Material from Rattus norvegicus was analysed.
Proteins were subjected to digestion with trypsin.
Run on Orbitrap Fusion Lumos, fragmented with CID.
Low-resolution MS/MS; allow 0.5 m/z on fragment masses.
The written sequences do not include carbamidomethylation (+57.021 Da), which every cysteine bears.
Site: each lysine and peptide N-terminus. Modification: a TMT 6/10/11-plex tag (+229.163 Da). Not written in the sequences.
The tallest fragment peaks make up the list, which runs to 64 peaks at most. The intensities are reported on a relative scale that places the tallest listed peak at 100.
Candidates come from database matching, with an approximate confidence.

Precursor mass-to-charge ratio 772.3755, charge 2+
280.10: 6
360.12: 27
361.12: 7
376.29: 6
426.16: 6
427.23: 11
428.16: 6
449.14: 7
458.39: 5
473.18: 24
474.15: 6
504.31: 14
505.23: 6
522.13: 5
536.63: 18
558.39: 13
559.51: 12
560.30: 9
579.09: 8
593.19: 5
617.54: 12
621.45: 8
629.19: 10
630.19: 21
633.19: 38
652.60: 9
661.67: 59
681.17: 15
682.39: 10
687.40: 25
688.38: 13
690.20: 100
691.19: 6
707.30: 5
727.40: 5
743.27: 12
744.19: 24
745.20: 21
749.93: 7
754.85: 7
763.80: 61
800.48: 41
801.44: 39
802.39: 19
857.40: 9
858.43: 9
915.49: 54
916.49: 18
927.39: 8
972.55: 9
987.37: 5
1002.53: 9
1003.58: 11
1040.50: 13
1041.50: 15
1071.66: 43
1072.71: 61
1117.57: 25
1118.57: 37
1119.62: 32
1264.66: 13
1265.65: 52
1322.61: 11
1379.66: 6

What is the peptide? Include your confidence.
* TGGLEIDSDFGGF [99%]

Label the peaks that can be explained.
y3	280.10
a2	360.12
y4 or b3-H2O	427.23
b4	558.39
y6	629.19
b5	687.40
b5 iso1	688.38
y7	744.19
precursor-H2O 2+	763.80
b6	800.48
y8	857.40
b7	915.49
b7 iso1	916.49
b8	1002.53
b9	1117.57
b10	1264.66

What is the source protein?
Apoptosis-inducing factor 1, mitochondrial (Aifm1, Q9JM53), residues 408 to 420.